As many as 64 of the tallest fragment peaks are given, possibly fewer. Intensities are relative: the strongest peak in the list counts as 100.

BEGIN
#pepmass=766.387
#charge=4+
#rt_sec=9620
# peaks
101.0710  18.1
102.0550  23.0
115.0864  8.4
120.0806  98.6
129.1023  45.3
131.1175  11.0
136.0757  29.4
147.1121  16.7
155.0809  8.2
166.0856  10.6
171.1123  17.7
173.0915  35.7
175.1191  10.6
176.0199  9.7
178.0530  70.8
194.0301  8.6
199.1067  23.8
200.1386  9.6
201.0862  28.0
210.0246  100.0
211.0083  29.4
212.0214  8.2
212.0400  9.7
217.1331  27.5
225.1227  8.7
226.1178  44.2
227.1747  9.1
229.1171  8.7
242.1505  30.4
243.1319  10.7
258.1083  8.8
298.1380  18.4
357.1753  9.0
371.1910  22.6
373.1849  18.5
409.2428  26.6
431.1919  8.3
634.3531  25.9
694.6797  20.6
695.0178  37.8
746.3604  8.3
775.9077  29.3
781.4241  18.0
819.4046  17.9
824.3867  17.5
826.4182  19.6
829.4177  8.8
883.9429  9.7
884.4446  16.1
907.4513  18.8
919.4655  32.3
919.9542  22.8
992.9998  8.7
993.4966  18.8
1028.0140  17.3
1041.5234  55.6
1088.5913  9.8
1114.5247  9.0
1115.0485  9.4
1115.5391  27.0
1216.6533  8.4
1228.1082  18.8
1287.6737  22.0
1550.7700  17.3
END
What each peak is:
y1	147.1121
y14++	775.9077
y15++	826.4182
y16++	883.9429
y17++	919.4655
y18++	992.9998
y19++	1041.5234
y19+++	694.6797
y20++	1115.0485
b2	201.0862
b3	298.1380
y1-H2O	129.1023
a2	173.0915
internal EAG	258.1083
internal EAGV	357.1753
internal PQF	373.1849
internal PTPL	409.2428
internal PFAD	431.1919
internal PTPLPQ	634.3531
imm(Q)	101.0710
imm(E)	102.0550
imm(F)	120.0806
imm(Y)	136.0757
y19+++ M+1	695.0178
y16++ M+1	884.4446
y18++ M+1	993.4966
Candidate peptides: {"AEPTPLPQFPFADTPDTYKSEAGVEVKK": "90%"}
Modifications: none | Explained intensity: 47% | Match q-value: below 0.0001 | From protein: Titin (TTN, Q8WZ42) | Protein positions: 873-900 | Taxon: Homo sapiens | Neutral mass: 3061.519 Da | Residues whose order the peaks leave open: A1-E2, T4-Q8, P15-K27

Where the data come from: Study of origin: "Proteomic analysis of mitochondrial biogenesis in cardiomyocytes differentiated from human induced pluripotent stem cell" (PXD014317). The study covers Homo sapiens and Mus musculus. The sample: material: iPSC-derived cardiomyocytes; time: day 105 of differentiation; extract: mitochondria-enriched protein extract. Enzyme: trypsin. MS instrument: Q Exactive.